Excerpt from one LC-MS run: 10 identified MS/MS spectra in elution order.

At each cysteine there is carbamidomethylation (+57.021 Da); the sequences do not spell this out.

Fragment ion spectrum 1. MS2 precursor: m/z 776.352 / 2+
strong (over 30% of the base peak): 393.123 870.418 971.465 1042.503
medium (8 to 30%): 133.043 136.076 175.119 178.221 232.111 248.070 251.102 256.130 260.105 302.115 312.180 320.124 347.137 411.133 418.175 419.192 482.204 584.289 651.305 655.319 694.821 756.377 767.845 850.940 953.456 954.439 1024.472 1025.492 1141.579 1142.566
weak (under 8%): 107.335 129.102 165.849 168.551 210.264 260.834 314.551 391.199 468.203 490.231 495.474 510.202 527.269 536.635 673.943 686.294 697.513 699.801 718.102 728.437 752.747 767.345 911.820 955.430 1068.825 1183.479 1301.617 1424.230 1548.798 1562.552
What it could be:
1) YSCVATNTAGSQHR, 0.99
Fragment matches:
  133.04 immonium C(cam)
  136.08 immonium Y
  175.12 y1
  232.11 int CV-CO
  248.07 int SC
  251.10 b2
  260.11 int CV
  312.18 y2
  347.14 int SCV
  393.12 b3-H2O
  411.13 b3
  418.18 int SCVA
  482.20 a4
  510.20 b4
  527.27 y4
  584.29 y5
  651.31 y12++
  694.82 y13++
  756.38 y7
  767.35 prec-H2O++
  767.85 prec-NH3++
  870.42 y8
  953.46 y9-H2O
  954.44 y9-NH3
  971.47 y9
  1042.50 y10
  1141.58 y11

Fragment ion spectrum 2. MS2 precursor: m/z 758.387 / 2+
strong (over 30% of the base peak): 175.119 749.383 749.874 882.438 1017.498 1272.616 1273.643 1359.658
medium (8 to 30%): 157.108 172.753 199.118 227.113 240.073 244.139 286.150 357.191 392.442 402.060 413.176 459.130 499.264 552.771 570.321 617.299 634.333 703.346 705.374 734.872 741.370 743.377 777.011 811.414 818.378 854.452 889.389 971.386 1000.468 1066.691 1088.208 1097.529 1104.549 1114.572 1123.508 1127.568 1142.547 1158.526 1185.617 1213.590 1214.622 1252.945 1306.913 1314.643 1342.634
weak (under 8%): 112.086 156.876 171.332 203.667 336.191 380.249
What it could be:
1) RSPASPSQAPYAQR, 0.99
Fragment matches:
  112.09 immonium R-NH3
  157.11 y1-H2O
  175.12 y1
  227.11 b2-NH3
  244.14 b2
  286.15 y2-NH3
  357.19 y3-NH3
  499.26 b5
  552.77 y10++
  617.30 y5-NH3
  634.33 y5
  705.37 y6
  749.38 prec-H2O++
  749.87 prec-NH3++
  811.41 b8
  882.44 b9
  1000.47 y9-NH3
  1017.50 y9
  1104.55 y10
  1142.55 b11
  1213.59 b12
  1272.62 y12
  1342.63 y13-NH3
  1359.66 y13

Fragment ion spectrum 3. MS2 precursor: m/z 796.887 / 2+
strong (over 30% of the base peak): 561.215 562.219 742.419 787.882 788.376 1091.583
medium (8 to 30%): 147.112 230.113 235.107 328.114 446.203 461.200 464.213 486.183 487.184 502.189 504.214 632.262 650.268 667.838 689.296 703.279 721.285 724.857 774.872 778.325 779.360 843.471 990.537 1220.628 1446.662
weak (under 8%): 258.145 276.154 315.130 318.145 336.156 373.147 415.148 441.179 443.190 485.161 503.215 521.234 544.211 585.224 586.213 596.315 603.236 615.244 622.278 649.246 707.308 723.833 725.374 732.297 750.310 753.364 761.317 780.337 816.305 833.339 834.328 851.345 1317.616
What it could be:
1) SGNNETFTPNRVEK, 0.99
Fragment matches:
  147.11 y1
  258.15 y2-H2O
  276.15 y2
  373.15 b4
  485.16 b5-NH3
  502.19 b5
  585.22 b6-H2O
  586.21 b6-NH3
  596.32 int PNRVE
  603.24 b6
  667.84 y11++
  723.83 b13++
  724.86 y12++
  732.30 b7-H2O
  742.42 y6
  750.31 b7
  753.36 y13++
  787.88 prec-H2O++
  788.38 prec-NH3++
  833.34 b8-H2O
  834.33 b8-NH3
  843.47 y7
  851.35 b8
  990.54 y8
  1091.58 y9
  1220.63 y10
  1317.62 b12
  1446.66 b13

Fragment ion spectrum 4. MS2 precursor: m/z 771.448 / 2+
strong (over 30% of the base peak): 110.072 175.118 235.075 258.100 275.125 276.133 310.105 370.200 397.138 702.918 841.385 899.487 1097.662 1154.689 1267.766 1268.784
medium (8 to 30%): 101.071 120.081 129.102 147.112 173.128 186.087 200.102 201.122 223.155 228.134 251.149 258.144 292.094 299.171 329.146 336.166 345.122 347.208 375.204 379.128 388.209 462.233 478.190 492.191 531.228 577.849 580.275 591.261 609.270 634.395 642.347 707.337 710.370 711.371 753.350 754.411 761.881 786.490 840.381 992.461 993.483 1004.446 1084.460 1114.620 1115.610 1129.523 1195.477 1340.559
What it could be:
1) HHLGPTLKPTLATR, 0.99
Fragment matches:
  110.07 immonium H
  175.12 y1
  275.13 b2
  347.21 y3
  370.20 b3-H2O
  388.21 b3
  577.85 y11++
  634.40 y12++
  702.92 y13++
  786.49 y7
  1097.66 y10
  1154.69 y11
  1267.77 y12

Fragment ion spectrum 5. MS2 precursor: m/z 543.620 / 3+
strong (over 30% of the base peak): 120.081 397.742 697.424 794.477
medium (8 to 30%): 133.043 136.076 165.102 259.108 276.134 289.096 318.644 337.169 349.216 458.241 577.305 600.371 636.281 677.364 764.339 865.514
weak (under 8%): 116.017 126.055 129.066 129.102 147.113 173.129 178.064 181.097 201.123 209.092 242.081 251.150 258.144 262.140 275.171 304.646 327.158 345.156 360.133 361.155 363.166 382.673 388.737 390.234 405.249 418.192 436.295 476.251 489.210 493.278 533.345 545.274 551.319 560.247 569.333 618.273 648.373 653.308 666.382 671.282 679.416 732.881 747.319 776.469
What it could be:
1) FQSLCQAPPPLKDK, 0.99
Fragment matches:
  120.08 immonium F
  129.10 y1-H2O
  133.04 immonium C(cam)
  147.11 y1
  173.13 int SL-CO
  201.12 int SL
  259.11 b2-NH3
  262.14 y2
  276.13 b2
  289.10 int CQ
  345.16 b3-H2O
  349.22 y6++
  360.13 int CQA
  361.16 int SLC
  363.17 b3
  388.74 y7-H2O++
  390.23 y3
  397.74 y7++
  405.25 int PPPL
  436.30 int PPLK
  458.24 b4-H2O
  476.25 b4
  489.21 int QSLC
  533.35 int PPPLK
  551.32 int PPLKD
  577.31 y10++
  600.37 y5
  618.27 b5-H2O
  636.28 b5
  648.37 int PPPLKD
  677.36 y12++
  679.42 y6-H2O
  697.42 y6
  747.32 b6-NH3
  764.34 b6
  776.47 y7-H2O
  794.48 y7
  865.51 y8

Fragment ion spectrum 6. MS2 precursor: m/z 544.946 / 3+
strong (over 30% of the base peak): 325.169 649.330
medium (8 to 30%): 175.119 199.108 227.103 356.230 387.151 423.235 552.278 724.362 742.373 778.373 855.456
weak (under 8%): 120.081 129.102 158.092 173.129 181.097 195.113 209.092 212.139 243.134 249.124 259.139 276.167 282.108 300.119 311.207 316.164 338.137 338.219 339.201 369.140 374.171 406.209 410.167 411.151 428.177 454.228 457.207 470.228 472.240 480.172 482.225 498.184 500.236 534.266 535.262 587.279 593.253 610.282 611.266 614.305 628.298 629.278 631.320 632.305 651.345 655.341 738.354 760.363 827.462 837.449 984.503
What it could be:
1) KVQPSDSLEPEFTR, 0.99
Fragment matches:
  120.08 immonium F
  158.09 y1-NH3
  175.12 y1
  199.11 int EP-CO
  209.09 int EP-H2O
  227.10 int EP
  243.13 int LE
  249.12 int FT
  259.14 y2-NH3
  276.17 y2
  282.11 int PSD-H2O
  300.12 int PSD
  316.16 y5-H2O++
  325.17 y5++
  338.22 b3-H2O
  339.20 b3-NH3
  356.23 b3
  374.17 int PEF
  387.15 int PSDS
  406.21 y3-NH3
  423.24 y3
  428.18 int QPSD
  500.24 int PSDSL
  534.27 y4-H2O
  552.28 y4
  629.28 int PSDSLE
  631.32 y5-H2O
  632.31 y5-NH3
  649.33 y5
  655.34 b6
  724.36 b7-H2O
  742.37 b7
  760.36 y6-H2O
  778.37 y6
  827.46 a8
  837.45 b8-H2O
  855.46 b8
  984.50 b9

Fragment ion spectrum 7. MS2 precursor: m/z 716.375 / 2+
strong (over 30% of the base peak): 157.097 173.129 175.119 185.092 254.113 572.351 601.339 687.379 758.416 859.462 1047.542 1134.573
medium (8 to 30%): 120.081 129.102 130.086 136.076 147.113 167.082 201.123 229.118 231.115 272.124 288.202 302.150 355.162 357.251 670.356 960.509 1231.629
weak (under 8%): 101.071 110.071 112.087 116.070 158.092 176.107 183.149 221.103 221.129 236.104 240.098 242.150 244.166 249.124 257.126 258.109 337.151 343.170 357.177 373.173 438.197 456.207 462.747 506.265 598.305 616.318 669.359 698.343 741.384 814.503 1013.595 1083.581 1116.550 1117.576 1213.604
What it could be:
1) SLPSSTTADGNILR, 0.99
Fragment matches:
  112.09 immonium R-NH3
  157.10 int PS-CO
  158.09 y1-NH3
  167.08 int PS-H2O
  173.13 a2
  175.12 y1
  185.09 int PS
  201.12 b2
  254.11 int PSS-H2O
  272.12 int PSS
  288.20 y2
  373.17 int PSST
  572.35 y5
  616.32 y12++
  670.36 y6-NH3
  687.38 y6
  741.38 y7-NH3
  758.42 y7
  859.46 y8
  960.51 y9
  1047.54 y10
  1134.57 y11
  1231.63 y12

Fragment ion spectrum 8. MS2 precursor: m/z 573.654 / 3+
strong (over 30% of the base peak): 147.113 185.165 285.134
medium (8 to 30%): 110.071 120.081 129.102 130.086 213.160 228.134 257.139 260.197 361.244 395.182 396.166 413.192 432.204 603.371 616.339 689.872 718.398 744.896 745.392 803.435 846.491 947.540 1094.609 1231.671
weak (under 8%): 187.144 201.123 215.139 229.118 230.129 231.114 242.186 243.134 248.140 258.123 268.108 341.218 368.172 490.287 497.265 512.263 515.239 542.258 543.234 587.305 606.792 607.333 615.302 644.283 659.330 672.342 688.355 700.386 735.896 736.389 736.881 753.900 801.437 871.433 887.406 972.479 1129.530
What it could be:
1) LVQFHFTKDLETLK, 0.99
Fragment matches:
  110.07 immonium H
  120.08 immonium F
  129.10 y1-H2O
  130.09 y1-NH3
  147.11 y1
  185.17 a2
  187.14 int TL-CO
  201.12 int DL-CO
  213.16 b2
  215.14 int TL
  228.13 int VQ
  229.12 int DL
  242.19 y2-H2O
  243.13 int LE
  257.14 int FH-CO
  260.20 y2
  285.13 int FH
  341.22 b3
  361.24 y3
  413.19 int QFH
  432.20 int FHF
  490.29 y4
  512.26 int VQFH
  603.37 y5
  607.33 b5-H2O
  616.34 y10++
  689.87 y11++
  700.39 y6-H2O
  718.40 y6
  744.90 y12-H2O++
  745.39 y12-NH3++
  753.90 y12++
  803.44 y13++
  846.49 y7
  947.54 y8
  1094.61 y9
  1231.67 y10

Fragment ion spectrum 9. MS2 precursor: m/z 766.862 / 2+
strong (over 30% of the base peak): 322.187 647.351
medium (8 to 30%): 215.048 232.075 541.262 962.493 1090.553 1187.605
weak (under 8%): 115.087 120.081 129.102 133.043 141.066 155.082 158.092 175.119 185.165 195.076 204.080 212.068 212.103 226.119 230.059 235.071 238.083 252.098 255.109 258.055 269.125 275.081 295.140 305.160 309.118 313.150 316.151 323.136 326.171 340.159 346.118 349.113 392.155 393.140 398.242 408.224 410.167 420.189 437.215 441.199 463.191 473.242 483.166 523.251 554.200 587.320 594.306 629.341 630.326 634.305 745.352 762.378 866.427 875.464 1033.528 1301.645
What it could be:
1) ACNPGASLDPLDFR, 0.99
Fragment matches:
  120.08 immonium F
  133.04 immonium C(cam)
  155.08 int PG
  158.09 y1-NH3
  175.12 y1
  204.08 a2
  212.10 int NP
  226.12 int PGA
  232.08 b2
  269.13 int NPG
  275.08 int CN
  305.16 y2-NH3
  313.15 int PGAS
  316.15 int SLD
  322.19 y2
  326.17 int LDP
  340.16 int NPGA
  346.12 b3
  420.19 y3-NH3
  437.22 y3
  441.20 int DPLD
  473.24 y8-NH3++
  483.17 b5-NH3
  541.26 int PGASLD
  554.20 b6-NH3
  594.31 y11++
  629.34 y5-H2O
  630.33 y5-NH3
  647.35 y5
  745.35 y6-NH3
  762.38 y6
  875.46 y7
  962.49 y8
  1033.53 y9
  1090.55 y10
  1187.61 y11
  1301.65 y12

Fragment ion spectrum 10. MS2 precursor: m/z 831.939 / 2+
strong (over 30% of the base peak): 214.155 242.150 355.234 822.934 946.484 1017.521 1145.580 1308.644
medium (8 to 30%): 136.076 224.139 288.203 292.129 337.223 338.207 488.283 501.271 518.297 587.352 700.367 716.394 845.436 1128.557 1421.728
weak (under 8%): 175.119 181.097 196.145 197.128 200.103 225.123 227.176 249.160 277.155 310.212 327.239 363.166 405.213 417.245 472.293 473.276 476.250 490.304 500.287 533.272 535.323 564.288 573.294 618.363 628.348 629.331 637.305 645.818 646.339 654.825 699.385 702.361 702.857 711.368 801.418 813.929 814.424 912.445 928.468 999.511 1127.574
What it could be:
1) QLLYQATEEVAELR, 0.99
Fragment matches:
  136.08 immonium Y
  175.12 y1
  200.10 int QA
  214.16 a2
  224.14 b2-H2O
  225.12 b2-NH3
  227.18 int LL
  242.15 b2
  249.16 int LY-CO
  277.16 int LY
  288.20 y2
  292.13 int YQ
  327.24 a3
  337.22 b3-H2O
  338.21 b3-NH3
  355.23 b3
  363.17 int YQA
  405.21 int LYQ
  417.25 y3
  476.25 int LYQA
  488.28 y4
  490.30 a4
  500.29 b4-H2O
  501.27 b4-NH3
  518.30 b4
  564.29 y10-H2O++
  573.29 y10++
  587.35 y5
  628.35 b5-H2O
  629.33 b5-NH3
  645.82 y11-H2O++
  654.83 y11++
  699.39 b6-H2O
  700.37 b6-NH3
  702.36 y12-H2O++
  702.86 y12-NH3++
  711.37 y12++
  716.39 y6
  801.42 b7-NH3
  822.93 prec-H2O++
  845.44 y7
  928.47 y8-H2O
  946.48 y8
  999.51 y9-H2O
  1017.52 y9
  1127.57 y10-H2O
  1128.56 y10-NH3
  1145.58 y10
  1308.64 y11
  1421.73 y12

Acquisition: Experimental condition: run type: standard. Fragmentation was carried out by HCD. The sample consists of synthetic peptides.